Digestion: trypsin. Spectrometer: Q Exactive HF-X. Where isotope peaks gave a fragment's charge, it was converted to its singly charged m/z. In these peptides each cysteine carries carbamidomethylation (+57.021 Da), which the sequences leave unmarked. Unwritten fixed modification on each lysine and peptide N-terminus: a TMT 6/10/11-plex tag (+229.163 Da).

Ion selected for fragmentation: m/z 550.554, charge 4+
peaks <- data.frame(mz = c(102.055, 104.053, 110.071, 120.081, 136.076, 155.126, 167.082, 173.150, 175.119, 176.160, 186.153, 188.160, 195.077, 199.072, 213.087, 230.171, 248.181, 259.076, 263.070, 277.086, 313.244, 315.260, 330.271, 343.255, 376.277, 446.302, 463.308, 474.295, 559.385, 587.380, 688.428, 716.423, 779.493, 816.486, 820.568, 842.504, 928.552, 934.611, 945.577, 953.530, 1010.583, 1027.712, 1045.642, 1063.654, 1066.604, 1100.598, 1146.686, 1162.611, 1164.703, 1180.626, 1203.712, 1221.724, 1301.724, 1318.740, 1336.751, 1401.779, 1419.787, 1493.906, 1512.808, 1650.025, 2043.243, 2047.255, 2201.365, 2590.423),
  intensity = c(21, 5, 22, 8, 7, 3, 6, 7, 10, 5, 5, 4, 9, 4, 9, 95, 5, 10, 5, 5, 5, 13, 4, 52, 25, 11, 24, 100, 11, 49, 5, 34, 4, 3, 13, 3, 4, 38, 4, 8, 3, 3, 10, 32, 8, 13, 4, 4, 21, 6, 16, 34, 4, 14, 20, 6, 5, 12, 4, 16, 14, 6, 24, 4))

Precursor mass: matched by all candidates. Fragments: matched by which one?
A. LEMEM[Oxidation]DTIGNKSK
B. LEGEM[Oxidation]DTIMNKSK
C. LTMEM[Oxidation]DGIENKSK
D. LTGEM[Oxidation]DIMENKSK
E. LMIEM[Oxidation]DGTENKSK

E - LMIEM[Oxidation]DGTENKSK. Matched fragment ions of the b and y series: 5 for A, 5 for B, 6 for C, 6 for D and 12 for E.

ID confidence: 99%
Fragment ions:
376.277: y1
463.308: y2
820.568: y3
934.611: y4
1063.654: y5
1164.703: y6
1221.724: y7
1336.751: y8
343.255: b1
474.295: b2
587.380: b3
716.423: b4
1045.642: y5-H2O
1146.686: y6-H2O
1203.712: y7-H2O
1318.740: y8-H2O
1419.787: y9-CH4SO
315.260: a1
446.302: a2
559.385: a3
688.428: a4
259.076: int EM[Oxidation]-H2O
263.070: int M[Oxidation]D
277.086: int EM[Oxidation]
102.055: Imm-E
104.053: Imm-M
230.171: intact tag